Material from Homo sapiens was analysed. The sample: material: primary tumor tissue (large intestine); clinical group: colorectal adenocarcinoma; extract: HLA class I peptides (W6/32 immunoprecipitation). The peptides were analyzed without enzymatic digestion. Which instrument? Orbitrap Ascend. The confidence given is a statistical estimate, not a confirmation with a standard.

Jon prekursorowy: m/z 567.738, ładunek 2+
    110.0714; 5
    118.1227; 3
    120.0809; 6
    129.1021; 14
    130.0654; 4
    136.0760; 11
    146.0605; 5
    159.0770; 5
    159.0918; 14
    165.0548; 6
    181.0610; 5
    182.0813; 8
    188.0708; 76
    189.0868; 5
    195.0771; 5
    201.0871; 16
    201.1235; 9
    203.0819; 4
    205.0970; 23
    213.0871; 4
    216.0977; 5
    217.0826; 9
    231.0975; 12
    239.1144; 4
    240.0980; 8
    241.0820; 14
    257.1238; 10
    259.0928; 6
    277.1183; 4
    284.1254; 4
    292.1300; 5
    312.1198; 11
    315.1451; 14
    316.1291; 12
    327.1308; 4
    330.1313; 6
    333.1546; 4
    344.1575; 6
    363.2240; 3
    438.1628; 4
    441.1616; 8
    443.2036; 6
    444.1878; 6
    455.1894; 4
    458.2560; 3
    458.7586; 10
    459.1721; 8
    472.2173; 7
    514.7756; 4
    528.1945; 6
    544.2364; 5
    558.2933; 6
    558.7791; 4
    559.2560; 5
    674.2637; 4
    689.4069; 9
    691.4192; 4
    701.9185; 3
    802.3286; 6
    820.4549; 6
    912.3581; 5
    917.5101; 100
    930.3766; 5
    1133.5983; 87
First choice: EEAESQQQW [secure, 99%]
PTMs: none | Formula: C47H67N13O20 | Intensity explained: 27% | Protein: Spectrin beta chain, non-erythrocytic 1 (SPTBN1, Q01082) | Protein positions: 2111-2119 | Order not fixed by the main ion series: S5-Q6
Interpreted peaks:
205.0970  y1
159.0918  Imm-W
241.0820  b2-H2O
315.1451  y2-H2O
316.1291  y2-NH3
231.0975  a2
312.1198  b3-H2O
459.1721  b4
441.1616  b4-H2O
472.2173  int. SQQQ
259.0928  b2
344.1575  int. SQQ
528.1945  b5-H2O
330.1313  b3
802.3286  b7
443.2036  y3-H2O
444.1878  y3-NH3
930.3766  b8
912.3581  b8-H2O
333.1546  y2
674.2637  b6